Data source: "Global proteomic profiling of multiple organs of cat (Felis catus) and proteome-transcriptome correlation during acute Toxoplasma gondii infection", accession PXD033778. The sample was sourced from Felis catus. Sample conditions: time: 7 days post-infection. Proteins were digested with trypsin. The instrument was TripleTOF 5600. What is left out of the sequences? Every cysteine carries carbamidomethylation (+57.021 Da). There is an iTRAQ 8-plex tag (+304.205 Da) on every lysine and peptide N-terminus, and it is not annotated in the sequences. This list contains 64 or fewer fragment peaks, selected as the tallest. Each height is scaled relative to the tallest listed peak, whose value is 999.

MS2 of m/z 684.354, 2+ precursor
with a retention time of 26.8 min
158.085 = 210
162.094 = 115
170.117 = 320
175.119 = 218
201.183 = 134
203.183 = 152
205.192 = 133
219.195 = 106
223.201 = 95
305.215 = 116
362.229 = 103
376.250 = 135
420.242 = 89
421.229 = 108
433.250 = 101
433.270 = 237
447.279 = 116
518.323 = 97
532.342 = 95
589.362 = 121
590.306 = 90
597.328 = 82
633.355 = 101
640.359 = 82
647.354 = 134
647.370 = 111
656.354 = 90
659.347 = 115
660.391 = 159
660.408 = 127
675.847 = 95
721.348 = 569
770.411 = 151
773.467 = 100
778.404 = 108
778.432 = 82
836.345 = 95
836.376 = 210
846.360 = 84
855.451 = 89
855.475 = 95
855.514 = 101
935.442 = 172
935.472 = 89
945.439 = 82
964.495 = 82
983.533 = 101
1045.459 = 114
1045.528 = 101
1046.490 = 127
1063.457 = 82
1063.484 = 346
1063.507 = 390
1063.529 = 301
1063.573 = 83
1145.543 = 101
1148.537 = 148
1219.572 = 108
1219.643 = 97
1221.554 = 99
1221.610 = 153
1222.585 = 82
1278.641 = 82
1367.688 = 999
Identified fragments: 175.119: y1, 305.215: tag ion, 433.270: b1, 532.342: b2, 590.306: y4, 647.370: b3, 675.847: parent-17^2, 721.348: y5, 778.404: b4, 836.376: y6, 935.442: y7, 964.495: b5
Candidates, best first:
* QVDMWQTR (firm, 99%)
PTMs: only the fixed ones
Elemental formula: C52[13C]7H94N17[15N]O17S
Calculated monoisotopic mass: 1366.6970 Da
Share of listed intensity explained: 22%
From protein: Transmembrane protein 65 (TMEM65, A0ABI7YIX9)
Residues: 248-255
Organism: Felis catus
Precursor neutral mass: 1366.693 Da
Order taken from the database: Q6-T7